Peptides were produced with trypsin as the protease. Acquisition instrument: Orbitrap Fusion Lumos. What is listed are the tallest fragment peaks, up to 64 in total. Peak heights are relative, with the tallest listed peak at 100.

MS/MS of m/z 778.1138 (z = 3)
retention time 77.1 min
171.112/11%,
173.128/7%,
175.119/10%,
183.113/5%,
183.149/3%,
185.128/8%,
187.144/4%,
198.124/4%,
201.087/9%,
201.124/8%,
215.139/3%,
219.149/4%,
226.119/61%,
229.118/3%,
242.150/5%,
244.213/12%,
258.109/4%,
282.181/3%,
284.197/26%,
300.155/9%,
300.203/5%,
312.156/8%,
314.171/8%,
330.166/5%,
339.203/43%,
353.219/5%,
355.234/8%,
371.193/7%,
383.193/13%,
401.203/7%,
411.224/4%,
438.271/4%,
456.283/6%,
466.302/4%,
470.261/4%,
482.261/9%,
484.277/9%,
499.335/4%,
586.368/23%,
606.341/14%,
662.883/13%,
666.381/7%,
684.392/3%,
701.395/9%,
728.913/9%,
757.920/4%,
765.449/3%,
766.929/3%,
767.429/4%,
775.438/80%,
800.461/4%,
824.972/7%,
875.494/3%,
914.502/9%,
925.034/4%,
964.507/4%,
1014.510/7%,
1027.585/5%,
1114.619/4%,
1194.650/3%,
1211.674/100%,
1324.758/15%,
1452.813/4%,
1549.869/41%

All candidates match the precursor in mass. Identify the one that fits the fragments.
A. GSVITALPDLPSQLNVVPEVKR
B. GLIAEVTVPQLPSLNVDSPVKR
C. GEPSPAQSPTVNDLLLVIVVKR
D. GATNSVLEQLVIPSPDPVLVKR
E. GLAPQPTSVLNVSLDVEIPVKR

GLIAEVTVPQLPSLNVDSPVKR, choice B. Looking at matched b and y ions, we get 1 for A, 23 for B, 1 for C, 1 for D and 5 for E.

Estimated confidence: very high, 99%
Ions assigned:
171.112 → b2
173.128 → internal VT-CO
175.119 → y1
183.113 → internal VT-H2O
185.128 → internal IA
198.124 → internal PQ-CO
201.087 → internal AE
201.124 → internal VT
226.119 → internal PQ
229.118 → internal EV
242.150 → internal QL
284.197 → b3
300.155 → internal AEV
312.156 → internal EVT-H2O
314.171 → internal IAE
330.166 → internal EVT
339.203 → internal PQL
355.234 → b4
401.203 → internal AEVT
438.271 → internal VPQL
456.283 → a5
484.277 → b5
499.335 → y4
586.368 → y5
606.341 → y11 2+
662.883 → y12 2+
666.381 → b7-H2O
684.392 → b7
701.395 → y6
765.449 → b8-H2O
766.929 → y14-NH3 2+
767.429 → y14-NH3 2+ M+1
775.438 → y14 2+
800.461 → y7
824.972 → y15 2+
875.494 → y16 2+
914.502 → y8
925.034 → y17 2+
1027.585 → y9
1114.619 → y10
1194.650 → y11-NH3
1211.674 → y11
1324.758 → y12
1452.813 → y13
1549.869 → y14